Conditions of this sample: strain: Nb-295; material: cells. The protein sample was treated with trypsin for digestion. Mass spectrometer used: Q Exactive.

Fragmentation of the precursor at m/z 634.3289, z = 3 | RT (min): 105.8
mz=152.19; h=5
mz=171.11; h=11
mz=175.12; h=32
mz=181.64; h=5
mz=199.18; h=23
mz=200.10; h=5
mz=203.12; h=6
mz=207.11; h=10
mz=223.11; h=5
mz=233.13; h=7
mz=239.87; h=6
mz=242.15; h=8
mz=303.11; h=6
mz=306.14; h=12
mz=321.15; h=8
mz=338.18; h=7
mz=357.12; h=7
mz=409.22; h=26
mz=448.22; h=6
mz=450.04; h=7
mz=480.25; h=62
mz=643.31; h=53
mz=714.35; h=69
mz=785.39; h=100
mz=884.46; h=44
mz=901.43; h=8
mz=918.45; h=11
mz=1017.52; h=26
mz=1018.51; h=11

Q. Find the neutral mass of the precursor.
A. The expression (m/z − 1.00728) × 3 evaluates to 1899.965 Da.

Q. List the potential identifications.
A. ILGNMAFGGGVVAAYAAYR, 99%

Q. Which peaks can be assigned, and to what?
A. internal-LG at 171.11, y1 at 175.12, a2 at 199.18, internal-VAA at 242.15, internal-GNM at 303.11, internal-AAY at 306.14, y2-NH3 at 321.15, y2 at 338.18, y3 at 409.22, y4 at 480.25, y5 at 643.31, y6 at 714.35, y7 at 785.39, y8 at 884.46, b10-NH3 at 901.43, b10 at 918.45, b11 at 1017.52